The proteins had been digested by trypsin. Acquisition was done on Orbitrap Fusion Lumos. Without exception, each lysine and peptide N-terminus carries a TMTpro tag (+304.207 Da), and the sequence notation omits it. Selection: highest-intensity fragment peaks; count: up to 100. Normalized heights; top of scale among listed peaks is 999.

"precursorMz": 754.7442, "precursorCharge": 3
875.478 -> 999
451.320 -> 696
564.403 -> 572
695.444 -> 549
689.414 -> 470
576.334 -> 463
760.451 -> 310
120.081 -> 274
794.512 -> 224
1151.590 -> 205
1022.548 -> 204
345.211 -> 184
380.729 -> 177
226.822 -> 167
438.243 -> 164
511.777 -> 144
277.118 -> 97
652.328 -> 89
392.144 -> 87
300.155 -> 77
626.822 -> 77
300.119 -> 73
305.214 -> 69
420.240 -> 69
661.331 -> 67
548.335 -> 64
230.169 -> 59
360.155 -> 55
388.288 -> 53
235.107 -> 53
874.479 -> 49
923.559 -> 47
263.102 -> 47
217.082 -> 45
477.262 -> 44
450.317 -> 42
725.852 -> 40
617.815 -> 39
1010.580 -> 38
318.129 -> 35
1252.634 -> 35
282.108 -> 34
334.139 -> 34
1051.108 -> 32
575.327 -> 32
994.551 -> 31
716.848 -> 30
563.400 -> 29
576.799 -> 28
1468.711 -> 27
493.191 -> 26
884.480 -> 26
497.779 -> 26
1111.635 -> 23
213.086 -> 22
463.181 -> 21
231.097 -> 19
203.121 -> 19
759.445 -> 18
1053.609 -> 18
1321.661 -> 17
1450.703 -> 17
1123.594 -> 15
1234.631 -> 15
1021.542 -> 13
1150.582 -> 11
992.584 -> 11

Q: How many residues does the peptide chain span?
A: Its length is 15 residues.

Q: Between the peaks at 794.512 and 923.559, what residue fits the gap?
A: They sit 129.047 apart, and that matches glutamate (E) (residue mass 129.043).

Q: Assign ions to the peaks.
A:
- y1, 451.320
- y2, 564.403
- y3, 695.444
- y4, 794.512
- y5, 923.559
- y6, 1010.580
- y7, 1111.635
- b1, 420.240
- b2, 477.262
- b3, 576.334
- b4, 689.414
- b5, 760.451
- b6, 875.478
- b7, 1022.548
- b8, 1151.590
- b9, 1252.634
- b11, 1468.711
- y6-H2O, 992.584
- y13-H2O++, 884.480
- b9-H2O, 1234.631
- b10-H2O, 1321.661
- b11-H2O, 1450.703
- a3, 548.335
- a7, 994.551
- a8, 1123.594
- internal-ET-H2O, 213.086
- internal-SE, 217.082
- internal-ET, 231.097
- internal-DF-CO, 235.107
- internal-DF, 263.102
- internal-FE, 277.118
- internal-ETS-H2O, 300.119
- internal-IAD, 300.155
- internal-ETS, 318.129
- internal-ADF, 334.139
- internal-DFE, 392.144
- internal-ADFE, 463.181
- internal-DFET, 493.191
- immonium F, 120.081
- tag ion, 305.214

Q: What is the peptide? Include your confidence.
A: DGVIADFETSEVMLK, probability 99%

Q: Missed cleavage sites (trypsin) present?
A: No.